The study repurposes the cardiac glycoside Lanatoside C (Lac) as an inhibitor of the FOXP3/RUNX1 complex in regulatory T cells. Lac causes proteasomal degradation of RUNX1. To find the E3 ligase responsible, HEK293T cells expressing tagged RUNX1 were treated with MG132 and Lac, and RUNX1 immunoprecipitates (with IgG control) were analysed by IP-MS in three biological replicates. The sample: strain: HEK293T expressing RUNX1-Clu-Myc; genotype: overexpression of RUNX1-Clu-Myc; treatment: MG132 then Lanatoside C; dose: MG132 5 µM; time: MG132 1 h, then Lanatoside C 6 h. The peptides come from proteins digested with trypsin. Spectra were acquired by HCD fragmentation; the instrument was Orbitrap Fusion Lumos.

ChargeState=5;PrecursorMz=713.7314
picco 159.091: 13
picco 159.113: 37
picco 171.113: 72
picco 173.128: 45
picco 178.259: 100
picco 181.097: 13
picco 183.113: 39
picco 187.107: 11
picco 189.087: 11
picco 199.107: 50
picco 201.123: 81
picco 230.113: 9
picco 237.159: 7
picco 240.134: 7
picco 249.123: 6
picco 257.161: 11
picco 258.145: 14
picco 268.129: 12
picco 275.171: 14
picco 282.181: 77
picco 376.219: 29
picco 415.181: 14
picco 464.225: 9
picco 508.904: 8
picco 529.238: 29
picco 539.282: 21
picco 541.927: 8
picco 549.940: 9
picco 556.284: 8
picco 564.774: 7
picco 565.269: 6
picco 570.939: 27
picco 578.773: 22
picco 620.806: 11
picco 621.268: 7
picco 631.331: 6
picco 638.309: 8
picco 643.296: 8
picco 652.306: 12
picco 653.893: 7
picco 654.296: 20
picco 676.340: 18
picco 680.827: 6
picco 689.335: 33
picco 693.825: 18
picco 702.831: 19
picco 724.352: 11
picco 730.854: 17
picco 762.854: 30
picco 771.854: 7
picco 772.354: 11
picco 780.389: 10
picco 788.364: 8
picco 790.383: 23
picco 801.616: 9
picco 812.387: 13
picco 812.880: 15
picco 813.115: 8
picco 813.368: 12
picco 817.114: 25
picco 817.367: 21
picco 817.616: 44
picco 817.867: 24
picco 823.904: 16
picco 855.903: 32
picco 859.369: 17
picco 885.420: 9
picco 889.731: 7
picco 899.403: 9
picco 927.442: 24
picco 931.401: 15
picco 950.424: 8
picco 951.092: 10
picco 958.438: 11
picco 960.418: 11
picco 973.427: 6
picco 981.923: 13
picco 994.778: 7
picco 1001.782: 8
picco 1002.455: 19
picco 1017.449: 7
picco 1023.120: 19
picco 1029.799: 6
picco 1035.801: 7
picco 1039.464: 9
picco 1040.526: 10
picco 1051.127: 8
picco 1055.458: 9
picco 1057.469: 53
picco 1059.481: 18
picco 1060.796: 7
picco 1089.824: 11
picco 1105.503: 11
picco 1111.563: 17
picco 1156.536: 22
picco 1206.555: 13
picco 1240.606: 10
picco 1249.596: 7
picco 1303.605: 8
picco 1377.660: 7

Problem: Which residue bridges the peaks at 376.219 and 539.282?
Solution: They sit 163.063 apart, and that matches tyrosine (Y) (residue mass 163.063).

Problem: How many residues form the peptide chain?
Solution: Its length is 30 residues.

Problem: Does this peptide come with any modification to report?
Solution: Yes. To be listed: trioxidation on C16 and oxidation on M19.

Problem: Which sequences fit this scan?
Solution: LSVPTSEWQRGDVFTC(triox)SVM(ox)HEALHNHYTQK (probable, 90%)

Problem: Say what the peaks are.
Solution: Imm-W = 159.091, a2 = 173.128, b2-H2O = 183.113, b2 = 201.123, y2-H2O = 257.161, y2-NH3 = 258.145, y2 = 275.171, b3-H2O = 282.181, y3 = 376.219, internal PTSE = 415.181, y7²⁺ = 464.225, y12³⁺ = 508.904, y4 = 539.282, y13³⁺ = 541.927, y9²⁺ = 556.284, y14³⁺ = 570.939, y10²⁺ = 620.806, y15³⁺ = 621.268, y27⁵⁺ = 653.893, y5 = 676.340, y11-NH3²⁺ = 680.827, y11²⁺ = 689.335, y12-CH4SO²⁺ = 730.854, y12²⁺ = 762.854, y13-CH4SO²⁺ = 780.389, y6 = 790.383, y13²⁺ = 812.387, y14-CH4SO²⁺ = 823.904, y14²⁺ = 855.903, y15-CH4SO²⁺ = 899.403, y7 = 927.442, y15²⁺ = 931.401, y23³⁺ = 951.092, y16²⁺ = 981.923, y25³⁺ = 1023.120, y8 = 1040.526, y17²⁺ = 1055.458, y9 = 1111.563, y10 = 1240.606, y11 = 1377.660